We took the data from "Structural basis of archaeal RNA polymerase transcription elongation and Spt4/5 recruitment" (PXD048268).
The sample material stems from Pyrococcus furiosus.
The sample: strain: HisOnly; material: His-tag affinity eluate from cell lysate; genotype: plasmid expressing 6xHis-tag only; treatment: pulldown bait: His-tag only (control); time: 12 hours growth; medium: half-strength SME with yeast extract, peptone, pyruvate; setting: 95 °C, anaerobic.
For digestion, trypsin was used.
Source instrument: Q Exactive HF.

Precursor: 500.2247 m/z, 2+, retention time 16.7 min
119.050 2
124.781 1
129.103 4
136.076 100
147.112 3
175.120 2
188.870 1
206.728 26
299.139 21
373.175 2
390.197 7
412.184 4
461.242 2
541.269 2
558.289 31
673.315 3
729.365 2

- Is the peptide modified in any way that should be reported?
  No, nothing to report.

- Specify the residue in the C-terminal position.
  Lysine [K].

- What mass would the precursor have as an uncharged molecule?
  Take the m/z, subtract 1.00728, multiply what remains by 2, and you get 998.435 Da.

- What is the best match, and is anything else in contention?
  YYDPANEK, very high, 99%

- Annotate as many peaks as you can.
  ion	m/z
Imm-Y	136.076
y5	558.289
a2	299.139
y3	390.197
y1-H2O	129.103
internal-PANE	412.184
y6	673.315
y1	147.112
y3-NH3	373.175

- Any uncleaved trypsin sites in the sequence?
  None.